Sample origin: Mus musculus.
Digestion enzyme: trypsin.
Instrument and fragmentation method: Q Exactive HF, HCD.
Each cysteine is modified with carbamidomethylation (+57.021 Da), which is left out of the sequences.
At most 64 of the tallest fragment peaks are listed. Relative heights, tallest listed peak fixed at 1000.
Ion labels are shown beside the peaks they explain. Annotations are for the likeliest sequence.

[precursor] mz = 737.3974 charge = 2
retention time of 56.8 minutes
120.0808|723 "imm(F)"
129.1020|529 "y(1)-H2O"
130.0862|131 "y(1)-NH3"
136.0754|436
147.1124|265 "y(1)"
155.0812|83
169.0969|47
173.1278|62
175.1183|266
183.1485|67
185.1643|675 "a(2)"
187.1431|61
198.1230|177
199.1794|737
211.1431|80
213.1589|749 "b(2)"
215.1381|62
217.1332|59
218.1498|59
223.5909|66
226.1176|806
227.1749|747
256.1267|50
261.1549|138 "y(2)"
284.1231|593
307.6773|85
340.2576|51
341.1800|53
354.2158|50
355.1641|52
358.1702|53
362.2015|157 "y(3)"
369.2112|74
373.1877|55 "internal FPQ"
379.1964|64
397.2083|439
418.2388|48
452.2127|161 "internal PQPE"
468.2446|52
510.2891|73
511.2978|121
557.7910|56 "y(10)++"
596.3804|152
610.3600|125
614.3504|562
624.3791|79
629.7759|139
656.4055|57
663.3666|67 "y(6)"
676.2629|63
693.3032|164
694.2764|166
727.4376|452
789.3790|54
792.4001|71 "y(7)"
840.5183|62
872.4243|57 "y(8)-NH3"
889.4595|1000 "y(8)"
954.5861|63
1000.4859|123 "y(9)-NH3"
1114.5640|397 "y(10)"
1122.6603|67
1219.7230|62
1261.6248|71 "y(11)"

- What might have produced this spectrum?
  IVFPQPESTLTNK [very strong]

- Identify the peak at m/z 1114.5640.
  It is y(10) at m/z 1114.5640: the last 10 residues (PQPESTLTNK), charge 1+.

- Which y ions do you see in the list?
  y1, y2, y3, y6, y7, y8, y10 and y11.

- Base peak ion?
  Ion y(8) is the peak at m/z 889.4595: the last 8 residues (PESTLTNK), charge 1+.

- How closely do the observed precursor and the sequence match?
  Error -4.9 ppm vs. calculated m/z 737.4010.